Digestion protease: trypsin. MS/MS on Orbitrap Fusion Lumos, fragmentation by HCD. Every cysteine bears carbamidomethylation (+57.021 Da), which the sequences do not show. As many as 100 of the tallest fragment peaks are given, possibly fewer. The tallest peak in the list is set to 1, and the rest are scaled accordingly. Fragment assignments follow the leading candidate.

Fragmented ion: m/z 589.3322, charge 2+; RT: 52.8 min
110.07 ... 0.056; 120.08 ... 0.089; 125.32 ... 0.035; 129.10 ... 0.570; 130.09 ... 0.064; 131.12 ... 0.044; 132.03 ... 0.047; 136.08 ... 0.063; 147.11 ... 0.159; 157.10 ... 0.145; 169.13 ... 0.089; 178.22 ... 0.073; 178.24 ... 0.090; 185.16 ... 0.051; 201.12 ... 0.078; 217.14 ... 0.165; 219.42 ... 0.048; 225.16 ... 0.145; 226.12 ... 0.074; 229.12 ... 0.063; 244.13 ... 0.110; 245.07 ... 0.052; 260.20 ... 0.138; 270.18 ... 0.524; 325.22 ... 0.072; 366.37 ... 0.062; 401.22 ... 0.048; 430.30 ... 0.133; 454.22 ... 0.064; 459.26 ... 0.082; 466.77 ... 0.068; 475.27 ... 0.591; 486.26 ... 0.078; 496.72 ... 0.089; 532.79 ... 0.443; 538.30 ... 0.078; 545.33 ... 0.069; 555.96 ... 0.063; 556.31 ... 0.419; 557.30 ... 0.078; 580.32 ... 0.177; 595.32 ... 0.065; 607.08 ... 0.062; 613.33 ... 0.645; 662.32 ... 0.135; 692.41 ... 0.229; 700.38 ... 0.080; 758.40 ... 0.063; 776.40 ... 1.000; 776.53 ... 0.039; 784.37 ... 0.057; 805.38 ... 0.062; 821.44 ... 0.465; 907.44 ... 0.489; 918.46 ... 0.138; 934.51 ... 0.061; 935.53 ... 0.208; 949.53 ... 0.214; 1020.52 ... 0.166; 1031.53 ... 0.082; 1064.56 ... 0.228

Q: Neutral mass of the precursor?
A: (m/z − 1.00728) × 2 = 1176.650 Da.

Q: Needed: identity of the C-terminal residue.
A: Residue: lysine (K).

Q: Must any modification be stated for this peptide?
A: No reportable modification.

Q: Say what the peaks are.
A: 147.11 is y(1), 260.20 is y(2), 430.30 is y(4), 545.33 is y(5), 692.41 is y(6), 821.44 is y(7), 949.53 is y(8), 475.27 is y(8)++, 1064.56 is y(9), 532.79 is y(9)++, 229.12 is b(2), 486.26 is b(4), 918.46 is b(8), 1031.53 is b(9), 129.10 is y(1)-H2O, 130.09 is y(1)-NH3, 466.77 is y(8)-NH3++, 201.12 is a(2), 580.32 is parent-H2O++, 120.08 is Imm-F

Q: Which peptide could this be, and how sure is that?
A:
- IDKEFDAVLK 0.90

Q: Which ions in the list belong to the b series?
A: b2, b4, b8 and b9.